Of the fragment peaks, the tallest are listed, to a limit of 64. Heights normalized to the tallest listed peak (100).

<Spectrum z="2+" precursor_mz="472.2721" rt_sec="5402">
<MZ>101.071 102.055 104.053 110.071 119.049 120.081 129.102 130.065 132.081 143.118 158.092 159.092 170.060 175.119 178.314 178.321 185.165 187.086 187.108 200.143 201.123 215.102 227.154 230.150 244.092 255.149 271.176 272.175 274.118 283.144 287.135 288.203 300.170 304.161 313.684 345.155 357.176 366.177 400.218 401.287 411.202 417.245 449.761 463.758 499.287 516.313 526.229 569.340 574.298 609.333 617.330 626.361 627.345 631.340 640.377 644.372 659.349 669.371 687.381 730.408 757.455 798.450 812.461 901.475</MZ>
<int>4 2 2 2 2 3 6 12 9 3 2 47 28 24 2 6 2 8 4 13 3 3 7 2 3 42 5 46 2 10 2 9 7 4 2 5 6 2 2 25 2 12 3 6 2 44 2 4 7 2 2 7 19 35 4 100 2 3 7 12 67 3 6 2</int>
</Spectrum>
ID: WLQDILR
Assignment confidence: confident, 99%
Alternatives: n/a
Monoisotopic mass: 942.5287 Da; Precursor error: +1.0 ppm; Bond coverage: 6 of 6; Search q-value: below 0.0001; Measured neutral mass: 942.530 Da; Order not shown by the fragments: none
Fragment ions:
175.12 → y1
288.20 → y2
401.29 → y3
516.31 → y4
644.37 → y5
757.46 → y6
300.17 → b2
158.09 → y1-NH3
271.18 → y2-NH3
499.29 → y4-NH3
626.36 → y5-H2O
627.35 → y5-NH3
313.68 → y5-H2O++
411.20 → b3-NH3
526.23 → b4-NH3
272.18 → a2
463.76 → precursor-NH3++
244.09 → internal QD
357.18 → internal LQD
101.07 → immonium Q
159.09 → immonium W
Likely co-fragmented peptide: TKSWALVDVLER, charge 3, m/z 472.93; its peaks: b2 230.15, y2 304.16, y3 417.25, b5 574.30, y5 631.34, b6 687.38, y6 730.41, b8 901.48

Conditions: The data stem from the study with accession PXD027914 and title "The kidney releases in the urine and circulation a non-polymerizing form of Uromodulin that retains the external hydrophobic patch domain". Experimental condition: organism: Homo sapiens; method: Orbitrap Fusion Lumos, trypsin digest, EThcD. Digested with trypsin. Fragmentation was done with HCD.